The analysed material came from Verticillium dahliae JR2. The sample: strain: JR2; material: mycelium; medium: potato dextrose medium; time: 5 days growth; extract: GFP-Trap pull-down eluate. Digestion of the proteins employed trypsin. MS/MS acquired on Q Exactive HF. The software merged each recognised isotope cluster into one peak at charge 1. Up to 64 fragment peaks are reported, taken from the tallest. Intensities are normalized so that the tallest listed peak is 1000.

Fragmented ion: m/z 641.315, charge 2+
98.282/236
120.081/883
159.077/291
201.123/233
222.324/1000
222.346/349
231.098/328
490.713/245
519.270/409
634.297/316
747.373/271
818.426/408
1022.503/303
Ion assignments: 519.270 y4+, 634.297 y5+, 747.373 y6+, 818.426 y7+, 1022.503 y9+, 159.077 b2+, 120.081 imm F
Leading candidate: GTTGFALDC[+57.0215]LAR
Confidence in the match: almost certain, 99%
Formula: C54H88N16O18S; Monoisotopic mass: 1280.6183 Da; Share of listed intensity explained: 55%; Observed mass: 1280.615 Da